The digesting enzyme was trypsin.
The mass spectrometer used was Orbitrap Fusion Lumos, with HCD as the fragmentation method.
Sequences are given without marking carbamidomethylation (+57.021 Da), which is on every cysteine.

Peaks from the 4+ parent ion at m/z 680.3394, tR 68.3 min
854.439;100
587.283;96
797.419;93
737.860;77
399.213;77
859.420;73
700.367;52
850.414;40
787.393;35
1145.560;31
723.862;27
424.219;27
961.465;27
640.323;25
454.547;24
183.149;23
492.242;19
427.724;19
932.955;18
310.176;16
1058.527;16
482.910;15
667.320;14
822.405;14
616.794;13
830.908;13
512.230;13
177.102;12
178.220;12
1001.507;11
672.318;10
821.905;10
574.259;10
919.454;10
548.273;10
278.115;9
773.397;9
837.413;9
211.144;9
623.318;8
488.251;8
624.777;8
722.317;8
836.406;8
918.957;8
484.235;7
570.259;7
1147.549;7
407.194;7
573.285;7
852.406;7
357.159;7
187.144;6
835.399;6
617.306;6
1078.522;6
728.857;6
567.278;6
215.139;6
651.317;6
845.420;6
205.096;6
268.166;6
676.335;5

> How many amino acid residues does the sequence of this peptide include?
It has 24 residues.

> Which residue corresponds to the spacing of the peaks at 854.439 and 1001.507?
Measured gap 147.068 versus residue mass 147.068: a match to phenylalanine (F).

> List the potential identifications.
ITCHKPDVSHGEIVSGFGPIYNYK
Conf.: 99%
Lower-ranked matches: none

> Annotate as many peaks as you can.
177.102: internal-GF-28; 183.149: internal-PI-28; 187.144: a2; 205.096: internal-GF; 211.144: internal-PI; 215.139: b2; 268.166: internal-GPI; 278.115: internal-YN; 310.176: y2; 357.159: b3-18; 399.213: y6^2+; 407.194: y3-17; 424.219: y3; 427.724: y7^2+; 454.547: b12^3+; 484.235: a4; 488.251: internal-PIYN; 492.242: b13^3+; 512.230: b4; 570.259: y4-17; 573.285: y10^2+; 587.283: y4; 616.794: b11^2+; 640.323: b5; 651.317: internal-PIYNY; 672.318: b12-18^2+; 700.367: y5; 728.857: b13-18^2+; 737.860: b13^2+; 787.393: b14^2+; 797.419: y6; 821.905: b15-18^2+; 822.405: b15-18^2+ 13C; 830.908: b15^2+; 835.399: y22^3+; 837.413: y7-17; 850.414: b16-18^2+; 852.406: b7; 854.439: y7; 859.420: b16^2+; 932.955: b17^2+; 961.465: b18^2+; 1001.507: y8; 1058.527: y9; 1145.560: y10

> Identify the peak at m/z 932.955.
What appears at m/z 932.955 is b17^2+, namely the first 17 residues (ITCHKPDVSHGEIVSGF), charge 2+.

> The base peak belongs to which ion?
m/z 854.439, ion y7, the last 7 residues (GPIYNYK), charge 1+.

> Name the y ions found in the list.
y2, y3, y4, y5, y6, y7, y8, y9, y10 and y22.

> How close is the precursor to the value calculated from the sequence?
We calculate m/z 680.3391, so the error is +0.5 ppm.